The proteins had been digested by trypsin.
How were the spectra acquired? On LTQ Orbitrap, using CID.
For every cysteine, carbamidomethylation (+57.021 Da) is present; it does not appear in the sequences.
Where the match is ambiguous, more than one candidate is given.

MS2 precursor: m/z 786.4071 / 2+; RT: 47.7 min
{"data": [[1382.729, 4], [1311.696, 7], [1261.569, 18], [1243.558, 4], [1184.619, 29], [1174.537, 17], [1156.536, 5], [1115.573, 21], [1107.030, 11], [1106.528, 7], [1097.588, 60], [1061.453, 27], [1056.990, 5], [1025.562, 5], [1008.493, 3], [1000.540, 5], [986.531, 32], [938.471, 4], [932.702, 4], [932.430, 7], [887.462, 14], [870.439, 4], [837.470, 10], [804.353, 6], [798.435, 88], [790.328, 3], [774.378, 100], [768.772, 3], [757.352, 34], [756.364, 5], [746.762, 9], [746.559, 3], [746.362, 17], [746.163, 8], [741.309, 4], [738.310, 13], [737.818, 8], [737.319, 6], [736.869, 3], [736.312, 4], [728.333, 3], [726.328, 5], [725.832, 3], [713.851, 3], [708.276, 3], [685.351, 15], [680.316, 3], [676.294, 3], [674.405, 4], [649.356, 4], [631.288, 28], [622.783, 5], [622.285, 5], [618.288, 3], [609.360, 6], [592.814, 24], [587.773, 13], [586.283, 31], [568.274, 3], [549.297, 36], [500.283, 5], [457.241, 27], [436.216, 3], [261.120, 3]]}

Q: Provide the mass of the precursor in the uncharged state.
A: Applying (m/z − 1.00728) × 2 yields 1570.800 Da.

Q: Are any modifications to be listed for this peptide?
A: No, there is none to report.

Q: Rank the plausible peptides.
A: FGNDIAGVIVEPVAGN, high, 99%

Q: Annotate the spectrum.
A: 261.120 -> y3; 457.241 -> y5; 568.274 -> y6-H2O; 586.283 -> y6; 618.288 -> b6; 685.351 -> y7; 756.364 -> b8-H2O; 757.352 -> b8-NH3; 774.378 -> b8; 798.435 -> y8; 870.439 -> b9-NH3; 887.462 -> b9; 986.531 -> b10; 1025.562 -> y11; 1115.573 -> b11; 1311.696 -> b13; 1382.729 -> b14

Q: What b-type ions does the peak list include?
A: b6, b8, b9, b10, b11, b13 and b14.

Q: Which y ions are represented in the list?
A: y3, y5, y6, y7, y8 and y11.

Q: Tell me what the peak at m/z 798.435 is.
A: m/z 798.435 is due to y8, that is, the last 8 residues (IVEPVAGN), charge 1+.

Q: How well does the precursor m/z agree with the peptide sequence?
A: The calculated value is m/z 786.4068, and the resulting error is +0.3 ppm.